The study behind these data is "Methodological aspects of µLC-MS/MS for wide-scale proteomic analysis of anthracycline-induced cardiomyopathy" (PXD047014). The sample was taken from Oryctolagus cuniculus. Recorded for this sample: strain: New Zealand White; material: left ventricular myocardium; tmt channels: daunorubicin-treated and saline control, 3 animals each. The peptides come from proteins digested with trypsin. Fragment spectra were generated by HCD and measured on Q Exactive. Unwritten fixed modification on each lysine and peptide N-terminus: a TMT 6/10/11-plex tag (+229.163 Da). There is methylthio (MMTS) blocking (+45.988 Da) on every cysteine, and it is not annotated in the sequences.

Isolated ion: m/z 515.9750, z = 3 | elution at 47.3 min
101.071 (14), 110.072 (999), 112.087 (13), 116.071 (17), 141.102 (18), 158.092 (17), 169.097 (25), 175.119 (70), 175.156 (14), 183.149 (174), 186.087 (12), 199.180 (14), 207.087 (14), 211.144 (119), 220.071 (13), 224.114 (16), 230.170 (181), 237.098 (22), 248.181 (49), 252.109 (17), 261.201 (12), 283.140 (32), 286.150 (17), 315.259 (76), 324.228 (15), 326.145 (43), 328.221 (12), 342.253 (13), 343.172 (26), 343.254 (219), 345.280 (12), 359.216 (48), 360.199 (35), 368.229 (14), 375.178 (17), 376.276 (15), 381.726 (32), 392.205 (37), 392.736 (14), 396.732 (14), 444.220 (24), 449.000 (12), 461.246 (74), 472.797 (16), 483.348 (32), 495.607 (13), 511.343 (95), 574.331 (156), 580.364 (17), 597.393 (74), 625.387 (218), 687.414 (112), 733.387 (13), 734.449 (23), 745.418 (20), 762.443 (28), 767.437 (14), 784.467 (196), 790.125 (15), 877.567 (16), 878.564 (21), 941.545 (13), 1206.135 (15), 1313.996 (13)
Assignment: LPANHPLLTGQR (prob. 99%)
Molecular formula: C66[13C]4H117N20[15N]O18 | Precursor error: +2.7 ppm | Share of listed intensity explained: 86% | Protein match: V-type proton ATPase catalytic subunit A (ATP6V1A, G1SR29) | Organism: Oryctolagus cuniculus | Precursor neutral mass: 1544.903 Da
Peak annotations:
imm(Q): 101.071
imm(H): 110.072
imm(R-NH3): 112.087
internal-PA-CO: 141.102
y1-NH3: 158.092
internal-PA: 169.097
y1: 175.119
internal-PL-CO: 183.149
internal-AN: 186.087
internal-PL: 211.144
internal-NH-CO: 224.114
tag ion: 230.170
internal-NH: 252.109
internal-PAN: 283.140
y2-NH3: 286.150
a1: 315.259
internal-PLL: 324.228
internal-LLT: 328.221
y3-NH3: 343.172
b1: 343.254
y3: 360.199
b5(2+): 381.726
y7(2+): 392.736
y4-NH3: 444.220
y4: 461.246
a3: 483.348
b3: 511.343
y5: 574.331
a4: 597.393
b4: 625.387
y6: 687.414
a5: 734.449
b5-NH3: 745.418
b5: 762.443
y7-NH3: 767.437
y7: 784.467